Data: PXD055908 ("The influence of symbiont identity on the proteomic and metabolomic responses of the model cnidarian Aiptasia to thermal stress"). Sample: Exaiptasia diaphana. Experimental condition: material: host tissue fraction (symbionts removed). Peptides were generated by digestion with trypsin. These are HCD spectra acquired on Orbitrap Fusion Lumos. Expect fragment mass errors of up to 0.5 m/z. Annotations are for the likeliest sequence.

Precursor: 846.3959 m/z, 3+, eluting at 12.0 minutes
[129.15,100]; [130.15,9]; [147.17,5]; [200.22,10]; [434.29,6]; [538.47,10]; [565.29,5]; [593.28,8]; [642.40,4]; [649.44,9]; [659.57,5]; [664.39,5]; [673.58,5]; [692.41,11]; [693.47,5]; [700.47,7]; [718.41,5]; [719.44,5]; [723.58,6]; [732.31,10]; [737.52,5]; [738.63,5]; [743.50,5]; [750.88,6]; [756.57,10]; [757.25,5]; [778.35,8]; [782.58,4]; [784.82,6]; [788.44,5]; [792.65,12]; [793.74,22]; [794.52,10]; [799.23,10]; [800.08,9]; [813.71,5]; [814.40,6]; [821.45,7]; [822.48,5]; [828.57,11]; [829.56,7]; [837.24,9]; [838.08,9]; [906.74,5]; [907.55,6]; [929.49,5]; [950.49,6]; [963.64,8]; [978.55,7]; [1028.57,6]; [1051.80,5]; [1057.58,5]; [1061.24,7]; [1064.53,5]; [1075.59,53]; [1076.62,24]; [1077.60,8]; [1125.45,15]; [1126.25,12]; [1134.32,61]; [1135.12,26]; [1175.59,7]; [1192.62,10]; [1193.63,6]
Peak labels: 147.17 [y1 +K] | 434.29 [y4 +SAE] | 649.44 [y6 +SQ] | 778.35 [y7 +E] | 907.55 [y8 +E] | 978.55 [y9 +A] | 1075.59 [y10 +P] | 788.44 [y14^2+] | 963.64 [y17^2+ +NHV] | 1134.32 [y20^2+ +PDE] | 756.57 [y20^3+] | 799.23 [y21^3+ +K] | 732.31 [b13^2+] | 129.15 [y1-H2O] | 593.28 [y11-H2O^2+] | 538.47 [y10^2+ or b15-H2O^3+] | 1125.45 [y20-NH3^2+ or y20-H2O^2+] | 1076.62 [y10 isotope]
Assignment: AAKPDENHVEENKPAEESQSAEK
Probability: 99%
PTMs: none
Chemical formula: C104H165N31O43
Calculated mass: 2536.1678 Da
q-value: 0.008
Organism: Exaiptasia diaphana
Specificity: one end was not made by the enzyme
Stretches of unproven order: P4-E6, N7-V9, E10-K13, S18-Q19, S20-E22